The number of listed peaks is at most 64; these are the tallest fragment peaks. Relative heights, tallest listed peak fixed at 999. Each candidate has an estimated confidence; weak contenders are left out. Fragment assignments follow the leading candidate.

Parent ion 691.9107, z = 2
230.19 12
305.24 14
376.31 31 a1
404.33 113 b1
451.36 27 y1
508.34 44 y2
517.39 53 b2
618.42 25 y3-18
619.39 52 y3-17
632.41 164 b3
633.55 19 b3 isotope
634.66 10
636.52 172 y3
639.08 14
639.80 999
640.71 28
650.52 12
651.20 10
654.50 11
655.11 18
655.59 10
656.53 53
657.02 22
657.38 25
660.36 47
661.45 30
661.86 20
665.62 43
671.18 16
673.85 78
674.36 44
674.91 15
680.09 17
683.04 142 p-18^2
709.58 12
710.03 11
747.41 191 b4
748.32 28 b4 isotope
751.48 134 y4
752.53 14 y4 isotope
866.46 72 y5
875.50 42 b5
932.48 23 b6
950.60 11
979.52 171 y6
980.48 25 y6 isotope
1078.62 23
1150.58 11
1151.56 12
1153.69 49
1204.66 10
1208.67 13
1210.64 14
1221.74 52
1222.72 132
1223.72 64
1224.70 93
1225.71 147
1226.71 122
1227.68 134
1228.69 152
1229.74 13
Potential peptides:
1. (tmtpro)-VLDDQGK(tmtpro), 99%
Chemical formula: C48[13C]14H105N11[15N]4O19
Calculated monoisotopic mass: 1381.8062 Da
Intensity explained: 37%
Bonds covered: 6 of 6
Observed mass: 1381.807 Da

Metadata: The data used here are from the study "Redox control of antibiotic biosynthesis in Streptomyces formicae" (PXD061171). Organism of origin: Streptomyces formicae. Sample details: material: whole-cell biomass; medium: SFM agar; time: 5 days growth. The digest was prepared with trypsin. Fragmentation by CID; spectra measured on Orbitrap Eclipse. Low-resolution MS/MS; allow 0.5 m/z on fragment masses.